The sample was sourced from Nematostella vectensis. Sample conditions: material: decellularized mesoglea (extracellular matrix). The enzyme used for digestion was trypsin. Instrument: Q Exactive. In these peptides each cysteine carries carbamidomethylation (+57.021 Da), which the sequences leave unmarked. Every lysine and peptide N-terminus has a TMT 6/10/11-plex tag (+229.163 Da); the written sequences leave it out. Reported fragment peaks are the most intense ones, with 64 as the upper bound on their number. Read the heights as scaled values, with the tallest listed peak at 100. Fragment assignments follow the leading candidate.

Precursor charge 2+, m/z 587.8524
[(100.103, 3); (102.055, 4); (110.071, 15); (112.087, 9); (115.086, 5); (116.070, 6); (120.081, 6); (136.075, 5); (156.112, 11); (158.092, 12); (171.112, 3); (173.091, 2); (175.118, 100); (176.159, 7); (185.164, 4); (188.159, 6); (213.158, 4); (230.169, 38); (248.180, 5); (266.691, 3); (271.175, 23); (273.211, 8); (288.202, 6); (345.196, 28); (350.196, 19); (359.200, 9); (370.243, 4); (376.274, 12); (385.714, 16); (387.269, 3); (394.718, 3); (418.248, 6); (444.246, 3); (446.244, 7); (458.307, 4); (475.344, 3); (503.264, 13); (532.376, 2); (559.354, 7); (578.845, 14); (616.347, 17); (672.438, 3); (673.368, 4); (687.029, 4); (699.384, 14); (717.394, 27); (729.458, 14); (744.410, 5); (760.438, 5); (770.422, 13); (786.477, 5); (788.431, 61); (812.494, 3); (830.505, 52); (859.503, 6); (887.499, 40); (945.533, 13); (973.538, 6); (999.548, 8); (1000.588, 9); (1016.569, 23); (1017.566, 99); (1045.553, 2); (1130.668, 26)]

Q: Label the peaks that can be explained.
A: 175.118 [y1+ +R]; 288.202 [y2+ +L]; 387.269 [y3+ +V]; 458.307 [y4+ +A]; 559.354 [y5+ +T]; 672.438 [y6+ +I]; 729.458 [y7+ +G]; 830.505 [y8+ +T]; 345.196 [b1+ +D]; 446.244 [b2+ +T]; 503.264 [b3+ +G]; 616.347 [b4+ +I]; 717.394 [b5+ +T]; 788.431 [b6+ +A]; 887.499 [b7+ +V]; 1000.588 [b8+ +L]; 158.092 [y1-NH3+]; 271.175 [y2-NH3+]; 370.243 [y3-NH3+]; 812.494 [y8-H2O+]; 699.384 [b5-H2O+]; 770.422 [b6-H2O+]; 418.248 [a2+]; 760.438 [a6+]; 859.503 [a7+]; 578.845 [precursor-H2O++]; 171.112 [internal GI]; 173.091 [internal TA]; 185.164 [internal VL-CO]; 213.158 [internal VL]; 112.087 [immonium R-NH3]; 230.169 [cleaved tag]

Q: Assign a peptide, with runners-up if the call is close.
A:
1. DTGITAVLR	confident

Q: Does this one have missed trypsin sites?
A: It has none.

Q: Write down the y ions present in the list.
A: y1, y2, y3, y4, y5, y6, y7 and y8.

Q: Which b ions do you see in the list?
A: b1, b2, b3, b4, b5, b6, b7 and b8.